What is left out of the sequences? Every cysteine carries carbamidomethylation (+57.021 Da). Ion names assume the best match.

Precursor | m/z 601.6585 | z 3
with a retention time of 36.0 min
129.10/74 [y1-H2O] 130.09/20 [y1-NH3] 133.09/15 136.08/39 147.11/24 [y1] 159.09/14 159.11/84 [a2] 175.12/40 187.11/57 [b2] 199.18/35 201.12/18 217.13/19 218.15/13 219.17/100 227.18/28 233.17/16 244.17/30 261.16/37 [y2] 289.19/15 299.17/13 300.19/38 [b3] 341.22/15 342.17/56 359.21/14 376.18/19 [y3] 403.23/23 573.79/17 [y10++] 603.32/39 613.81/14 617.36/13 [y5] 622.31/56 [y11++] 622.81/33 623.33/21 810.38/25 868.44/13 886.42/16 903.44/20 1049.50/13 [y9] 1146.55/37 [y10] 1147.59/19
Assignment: SVILFPPSSEELKDNK
Posterior probability: 99%
Formula: C81H131N19O27; Monoisotopic mass: 1801.9462 Da; Error: +4.1 ppm; Matched intensity: 41%; Bond coverage: 9 of 15; Observed mass: 1801.954 Da; Cleavage: one end was not made by the enzyme; Residues whose order the peaks leave open: S1-V2, L4-F5, S8-E11, L12-K13

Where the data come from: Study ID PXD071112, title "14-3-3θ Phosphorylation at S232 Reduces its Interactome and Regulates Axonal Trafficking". Species: Mus musculus. Sample details: material: cerebral cortex; genotype: Cre control; sex: male; time: 3 months of age; extract: anti-14-3-3θ immunoprecipitation. Digestion of the proteins employed trypsin. Instrument = LTQ Orbitrap Velos; fragmentation = HCD.